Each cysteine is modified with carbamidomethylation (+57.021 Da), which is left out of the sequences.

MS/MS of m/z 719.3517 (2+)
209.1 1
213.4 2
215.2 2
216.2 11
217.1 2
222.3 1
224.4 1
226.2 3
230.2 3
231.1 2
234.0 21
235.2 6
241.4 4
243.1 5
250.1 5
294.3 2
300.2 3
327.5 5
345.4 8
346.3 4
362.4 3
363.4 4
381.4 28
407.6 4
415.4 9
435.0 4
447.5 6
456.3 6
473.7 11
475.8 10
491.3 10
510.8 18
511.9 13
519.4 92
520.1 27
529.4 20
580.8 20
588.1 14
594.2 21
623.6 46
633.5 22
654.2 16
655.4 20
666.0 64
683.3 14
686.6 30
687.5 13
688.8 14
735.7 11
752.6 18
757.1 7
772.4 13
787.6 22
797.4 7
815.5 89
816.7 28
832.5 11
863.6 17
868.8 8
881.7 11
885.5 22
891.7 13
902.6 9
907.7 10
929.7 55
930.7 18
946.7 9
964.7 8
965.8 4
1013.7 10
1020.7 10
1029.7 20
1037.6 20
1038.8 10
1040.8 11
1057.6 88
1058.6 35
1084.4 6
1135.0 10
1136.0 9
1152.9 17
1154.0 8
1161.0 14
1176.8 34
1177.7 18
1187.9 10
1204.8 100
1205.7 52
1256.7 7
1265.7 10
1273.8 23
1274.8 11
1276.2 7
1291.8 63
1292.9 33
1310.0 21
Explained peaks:
381.4  y3 +FSK
623.6  y5 +NQ
752.6  y6 +E
881.7  y7 +E
1037.6  y8 +R
519.4  y8++
1265.7  y10 +ID
633.5  y10++
686.6  b6
815.5  b7 +E
929.7  b8 +N
1057.6  b9 +Q
1204.8  b10 +F
1291.8  b11 +S
363.4  y3-H2O
1020.7  y8-NH3
1273.8  b11-H2O
787.6  a7
1029.7  a9
687.5  b6 isotope
816.7  b7 isotope
930.7  b8 isotope
1038.8  y8 isotope
1058.6  b9 isotope
1205.7  b10 isotope
1274.8  b11-H2O isotope
1292.9  b11 isotope
Rank 1: TAIDREENQFSK (almost certain)
PTMs: none
Chemical formula: C60H96N18O23
Calculated monoisotopic mass: 1436.6896 Da
Error: -0.5 ppm
Matched intensity: 56%
Bond coverage: 9 of 11
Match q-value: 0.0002
Source protein: Type II restriction enzyme BsuMI component YdjA (ydjA, O34303)
Taxon: Bacillus subtilis
Observed mass: 1436.689 Da

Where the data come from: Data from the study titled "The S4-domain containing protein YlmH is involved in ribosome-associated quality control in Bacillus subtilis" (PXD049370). The specimen is from Bacillus subtilis subsp. subtilis str. 168. Experimental condition: strain: 168; material: cells; medium: LB; extract: anti-FLAG affinity pull-down, in-gel tryptic digest. The protease here was trypsin. MS instrument: Q Exactive Plus. MS2 resolution: low (0.5 m/z tolerance).